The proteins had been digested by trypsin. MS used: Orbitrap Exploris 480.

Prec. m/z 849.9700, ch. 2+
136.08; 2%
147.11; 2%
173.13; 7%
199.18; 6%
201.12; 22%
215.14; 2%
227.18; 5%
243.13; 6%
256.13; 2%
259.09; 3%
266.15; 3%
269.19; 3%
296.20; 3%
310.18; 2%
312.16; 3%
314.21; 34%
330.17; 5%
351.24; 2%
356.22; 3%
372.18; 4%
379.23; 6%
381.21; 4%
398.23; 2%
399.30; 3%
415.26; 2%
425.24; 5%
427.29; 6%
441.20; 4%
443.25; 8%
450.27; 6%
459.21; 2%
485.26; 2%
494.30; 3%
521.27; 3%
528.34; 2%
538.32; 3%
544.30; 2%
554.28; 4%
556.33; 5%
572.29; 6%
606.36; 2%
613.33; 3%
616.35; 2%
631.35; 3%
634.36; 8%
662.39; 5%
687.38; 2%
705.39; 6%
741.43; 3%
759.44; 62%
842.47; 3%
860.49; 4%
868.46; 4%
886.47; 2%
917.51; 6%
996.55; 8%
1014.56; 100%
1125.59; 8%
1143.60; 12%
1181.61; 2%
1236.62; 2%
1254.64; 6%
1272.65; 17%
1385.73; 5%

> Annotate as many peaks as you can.
1014.56 y10, 759.44 y7, 314.21 b3, 201.12 b2, 1272.65 y12, 1143.60 y11, 996.55 y10-18, 1125.59 y11-18, 173.13 a2, 379.23 internal PPAI, 917.51 y9, 243.13 internal IE, 1254.64 y12-18, 199.18 internal LL-28, 450.27 internal PPAIA, 427.29 b4, 227.18 internal LL, 662.39 y6, 1385.73 y13, 556.33 b5, 860.49 y8, 381.21 y3, 372.18 internal IEE, 613.33 internal PPAIAY, 521.27 internal PGTPPA, 356.22 internal LIE, 538.32 b5-18, 259.09 internal EE, 494.30 y4, 266.15 internal PPA, 296.20 b3-18, 399.30 a4, 842.47 y8-18, 528.34 a5, 147.11 y1, 215.14 internal IE-28, 310.18 y2, 256.13 internal PGT, 136.08 immonium Y, 485.26 internal LIEE

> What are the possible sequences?
SLLIEEPGTPPAIAYK
Posterior probability: 99%

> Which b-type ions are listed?
b2, b3, b4 and b5.

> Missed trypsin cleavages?
Missed sites: 0.